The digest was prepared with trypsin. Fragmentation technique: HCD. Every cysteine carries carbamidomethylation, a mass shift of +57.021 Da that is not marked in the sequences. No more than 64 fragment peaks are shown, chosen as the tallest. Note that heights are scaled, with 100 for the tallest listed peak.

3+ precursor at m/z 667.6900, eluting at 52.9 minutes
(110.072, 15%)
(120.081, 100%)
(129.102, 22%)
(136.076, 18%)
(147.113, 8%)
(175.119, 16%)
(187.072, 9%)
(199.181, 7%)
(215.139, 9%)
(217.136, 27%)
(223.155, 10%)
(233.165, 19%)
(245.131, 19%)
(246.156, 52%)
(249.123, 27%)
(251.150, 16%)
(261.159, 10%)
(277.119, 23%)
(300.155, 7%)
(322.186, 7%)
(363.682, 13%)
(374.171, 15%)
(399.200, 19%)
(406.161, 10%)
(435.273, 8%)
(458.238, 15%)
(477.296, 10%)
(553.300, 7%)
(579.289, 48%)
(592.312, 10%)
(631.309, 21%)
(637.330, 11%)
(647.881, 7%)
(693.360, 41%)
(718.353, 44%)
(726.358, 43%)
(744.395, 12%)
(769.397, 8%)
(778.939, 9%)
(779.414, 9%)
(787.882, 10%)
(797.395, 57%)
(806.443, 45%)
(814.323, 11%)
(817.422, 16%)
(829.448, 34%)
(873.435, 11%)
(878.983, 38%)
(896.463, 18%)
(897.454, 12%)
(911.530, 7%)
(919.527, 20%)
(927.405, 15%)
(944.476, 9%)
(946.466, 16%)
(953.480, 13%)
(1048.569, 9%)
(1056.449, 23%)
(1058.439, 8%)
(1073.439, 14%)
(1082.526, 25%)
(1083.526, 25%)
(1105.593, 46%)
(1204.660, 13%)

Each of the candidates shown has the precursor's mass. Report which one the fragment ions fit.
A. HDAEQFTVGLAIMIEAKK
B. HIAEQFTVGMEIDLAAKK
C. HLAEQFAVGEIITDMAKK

HLAEQFAVGEIITDMAKK, listed as C. b and y ion matches: 1 for A, 6 for B and 19 for C.

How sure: 0.99
Explained peaks: 147.113: y1; 592.312: y5; 693.360: y6; 806.443: y7; 919.527: y8; 1048.569: y9; 1105.593: y10; 553.300: y10++; 1204.660: y11; 251.150: b2; 322.186: b3; 579.289: b5; 726.358: b6; 363.682: b6++; 797.395: b7; 399.200: b7++; 896.463: b8; 953.480: b9; 1082.526: b10; 129.102: y1-H2O; 223.155: a2; 769.397: a7; 187.072: internal GE; 215.139: internal IT; 300.155: internal GEI; 110.072: Imm-H; 120.081: Imm-F; 1083.526: b10 iso1